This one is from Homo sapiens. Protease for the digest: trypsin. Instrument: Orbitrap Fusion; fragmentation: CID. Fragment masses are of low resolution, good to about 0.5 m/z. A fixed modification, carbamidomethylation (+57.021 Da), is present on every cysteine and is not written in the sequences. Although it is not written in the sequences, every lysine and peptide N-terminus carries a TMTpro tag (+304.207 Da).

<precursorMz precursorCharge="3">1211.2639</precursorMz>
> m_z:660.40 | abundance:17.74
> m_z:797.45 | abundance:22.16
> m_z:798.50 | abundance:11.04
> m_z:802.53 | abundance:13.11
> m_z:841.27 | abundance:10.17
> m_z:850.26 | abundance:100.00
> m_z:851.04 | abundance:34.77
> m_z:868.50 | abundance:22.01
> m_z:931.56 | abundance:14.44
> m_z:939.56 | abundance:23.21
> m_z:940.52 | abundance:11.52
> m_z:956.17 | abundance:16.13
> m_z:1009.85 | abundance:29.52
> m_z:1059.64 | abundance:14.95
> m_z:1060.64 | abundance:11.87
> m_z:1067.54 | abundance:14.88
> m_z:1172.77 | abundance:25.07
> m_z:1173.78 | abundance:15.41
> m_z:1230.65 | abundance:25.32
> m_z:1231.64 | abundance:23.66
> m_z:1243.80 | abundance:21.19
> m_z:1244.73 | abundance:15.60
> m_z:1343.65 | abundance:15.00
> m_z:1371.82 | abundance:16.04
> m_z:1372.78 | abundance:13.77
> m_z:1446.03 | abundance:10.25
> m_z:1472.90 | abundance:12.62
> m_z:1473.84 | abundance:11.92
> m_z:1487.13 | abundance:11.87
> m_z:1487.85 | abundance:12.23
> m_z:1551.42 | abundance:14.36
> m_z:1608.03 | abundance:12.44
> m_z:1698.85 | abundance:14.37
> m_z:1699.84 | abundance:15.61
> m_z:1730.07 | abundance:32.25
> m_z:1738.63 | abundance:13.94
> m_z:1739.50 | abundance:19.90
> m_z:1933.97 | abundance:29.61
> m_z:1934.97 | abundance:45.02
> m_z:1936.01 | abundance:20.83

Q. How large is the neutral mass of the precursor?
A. It comes to 3630.770 Da, via (m/z − 1.00728) × 3.

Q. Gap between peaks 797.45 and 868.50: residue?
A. Between the peaks lies a gap of 71.05, matching alanine (A), for which the residue mass is 71.04.

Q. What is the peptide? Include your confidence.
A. {"LLEAAEQLAQTGECDPEEIYQAAHQLEDR": "firm, 99%"}

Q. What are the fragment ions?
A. y14²⁺ 850.26; b15 1933.97; y10 1230.65; b8 1172.77; y10 isotope 1231.64; y8 939.56; y6 797.45; y7 868.50; b9 1243.80; y5 660.40; b10 1371.82; y14 isotope 1699.84; b9 isotope 1244.73; b8 isotope 1173.78; y11 1343.65; b7 1059.64; y9 1067.54; b6 931.56; y14 1698.85; y27²⁺ 1551.42; b10 isotope 1372.78; b5 802.53; b11 1472.90; y28²⁺ 1608.03; b11 isotope 1473.84; b7 isotope 1060.64; y26²⁺ or b24²⁺ 1487.13; y8 isotope 940.52; y6 isotope 798.50

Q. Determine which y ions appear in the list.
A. y5, y6, y7, y8, y9, y10, y11, y14, y27 and y28.

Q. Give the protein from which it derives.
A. Triple functional domain protein (TRIO, O75962), residues 627 to 655.